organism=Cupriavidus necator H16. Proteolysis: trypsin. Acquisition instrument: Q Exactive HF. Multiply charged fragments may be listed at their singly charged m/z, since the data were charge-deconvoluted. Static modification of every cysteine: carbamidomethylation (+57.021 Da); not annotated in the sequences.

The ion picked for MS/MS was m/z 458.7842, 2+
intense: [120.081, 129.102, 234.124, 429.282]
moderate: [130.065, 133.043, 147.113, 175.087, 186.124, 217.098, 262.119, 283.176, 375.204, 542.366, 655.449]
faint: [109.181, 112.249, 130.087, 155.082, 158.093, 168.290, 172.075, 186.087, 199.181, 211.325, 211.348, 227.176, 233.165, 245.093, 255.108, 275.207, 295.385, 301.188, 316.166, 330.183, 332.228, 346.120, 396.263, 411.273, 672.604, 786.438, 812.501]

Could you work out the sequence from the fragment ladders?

The uncharged mass of the precursor at m/z 458.7842 (2+) is 915.554 Da.

With water plus a proton (19.018) as the starting point, the y ladder from the C-terminus reads:
y1 147.113: +128.095 = K
y2 275.207: +128.094 = K
y3 332.228: +57.021 = G
y4 429.282: +97.054 = P
y5 542.366: +113.084 = L/I
y6 655.449: +113.083 = L/I
Gap between the last y ion and the whole peptide (MH+): 261.11 = tentatively F + N, order unknown

b series from the N-terminal end, starting value H+ (1.007):
b2 262.119: +261.112 = tentatively F + N, order unknown
b3 375.204: +113.085 = L/I

These singly charged ions give only part of the sequence: (261.112 Da)LLPGKK. Any L could be I.

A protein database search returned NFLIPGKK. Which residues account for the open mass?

- NF: calculated 261.111, observed 261.112
Its calculated mass is 915.554 Da, and the precursor gives 915.554.

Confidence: high, 99%
Peak annotations: 120.081 = imm. F | 129.102 = y1-H2O | 130.087 = y1-NH3 | 147.113 = y1 | 155.082 = internal PG | 186.124 = internal GK | 199.181 = internal LI-CO | 227.176 = internal LI | 234.124 = a2 | 245.093 = b2-NH3 | 262.119 = b2 | 275.207 = y2 | 283.176 = internal PGK | 332.228 = y3 | 375.204 = b3 | 396.263 = internal IPGK | 411.273 = y4-H2O | 429.282 = y4 | 542.366 = y5 | 655.449 = y6